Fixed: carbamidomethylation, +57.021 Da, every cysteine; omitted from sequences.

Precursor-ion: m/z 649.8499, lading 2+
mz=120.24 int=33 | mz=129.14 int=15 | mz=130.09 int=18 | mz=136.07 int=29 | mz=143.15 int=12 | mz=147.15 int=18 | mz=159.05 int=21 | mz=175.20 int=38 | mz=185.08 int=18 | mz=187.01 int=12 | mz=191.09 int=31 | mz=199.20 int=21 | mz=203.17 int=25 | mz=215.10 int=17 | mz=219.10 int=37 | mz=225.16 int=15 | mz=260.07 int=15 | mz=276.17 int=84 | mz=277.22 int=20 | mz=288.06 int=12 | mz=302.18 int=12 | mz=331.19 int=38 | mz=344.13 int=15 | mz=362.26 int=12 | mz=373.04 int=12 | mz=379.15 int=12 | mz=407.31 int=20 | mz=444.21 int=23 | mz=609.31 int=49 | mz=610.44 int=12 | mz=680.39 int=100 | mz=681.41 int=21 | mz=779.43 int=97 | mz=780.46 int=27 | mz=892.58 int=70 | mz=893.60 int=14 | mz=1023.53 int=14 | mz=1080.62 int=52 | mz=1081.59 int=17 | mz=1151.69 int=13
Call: FAGMLVAGTYLR
How sure: very strong
Other contenders: -
Calculated mass: 1297.6853 Da; Precursor error: -0.0 ppm; Matched intensity: 66%
Ion assignments:
136.07,Imm-Y
175.20,y1
191.09,a2
219.10,b2
276.17,b3
379.15,a4
407.31,b4
609.31,y5
610.44,y5 M+1
680.39,y6
681.41,y6 M+1
779.43,y7
780.46,y7 M+1
892.58,y8
893.60,y8 M+1
1023.53,y9
1080.62,y10
1081.59,y10 M+1
1151.69,y11

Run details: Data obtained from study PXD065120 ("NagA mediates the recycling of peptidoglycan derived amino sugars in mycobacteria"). The biological source of the sample is Mycolicibacterium smegmatis. Cells grown in 7H9 to OD600 0.8, lysed by lysozyme, bead-beating and sonication; proteins run briefly on SDS-PAGE, in-gel trypsin digestion; nanoLC on Orbitrap Fusion, HCD, label-free. Sample details: material: whole cells; medium: Middlebrook 7H9; time: mid-exponential phase (OD600 0.8); genotype: wild type. Protease: trypsin. These spectra were measured on Orbitrap Fusion. Low-resolution MS/MS; allow 0.5 m/z on fragment masses.